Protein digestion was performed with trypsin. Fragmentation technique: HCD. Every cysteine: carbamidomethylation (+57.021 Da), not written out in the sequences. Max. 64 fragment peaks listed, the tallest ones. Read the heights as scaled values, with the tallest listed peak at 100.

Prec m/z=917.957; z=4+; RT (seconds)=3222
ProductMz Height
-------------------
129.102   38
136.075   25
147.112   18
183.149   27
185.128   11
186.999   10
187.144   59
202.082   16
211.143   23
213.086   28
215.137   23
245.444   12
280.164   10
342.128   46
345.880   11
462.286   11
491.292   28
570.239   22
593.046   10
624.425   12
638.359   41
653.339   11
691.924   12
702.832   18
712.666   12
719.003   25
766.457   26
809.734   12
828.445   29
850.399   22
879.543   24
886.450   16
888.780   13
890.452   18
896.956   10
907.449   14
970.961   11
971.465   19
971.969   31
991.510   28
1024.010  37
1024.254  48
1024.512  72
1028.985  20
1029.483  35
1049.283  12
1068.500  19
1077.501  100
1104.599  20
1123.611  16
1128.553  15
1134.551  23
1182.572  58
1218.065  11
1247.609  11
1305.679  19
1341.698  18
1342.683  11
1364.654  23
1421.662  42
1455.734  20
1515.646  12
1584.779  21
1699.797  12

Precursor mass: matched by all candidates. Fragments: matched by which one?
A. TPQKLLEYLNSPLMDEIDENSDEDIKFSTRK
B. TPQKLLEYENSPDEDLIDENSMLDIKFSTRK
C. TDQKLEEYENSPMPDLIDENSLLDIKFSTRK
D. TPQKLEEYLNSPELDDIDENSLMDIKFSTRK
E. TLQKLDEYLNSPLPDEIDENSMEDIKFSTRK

Candidate E, TLQKLDEYLNSPLPDEIDENSMEDIKFSTRK.

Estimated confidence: firm
Peak assignments:
y1-18 129.102
imm Y 136.075
y1 147.112
internal PL-28 183.149
a2 187.144
internal NS 202.082
internal PL 211.143
internal PD 213.086
b2 215.137
internal PDE 342.128
y4 491.292
internal PDEID 570.239
y5 638.359
b11(2+) 653.339
y6 766.457
b7 828.445
y14(2+) 850.399
y7 879.543
y16(2+) 971.465
y16(2+) iso1 971.969
b8 991.510
y17(2+) 1028.985
y17(2+) iso1 1029.483
y18-18(2+) 1068.500
y18(2+) 1077.501
b9 1104.599
y9 1123.611
y20(2+) 1182.572
b11 1305.679
y11 1341.698
y12 1455.734
y13 1584.779
y14 1699.797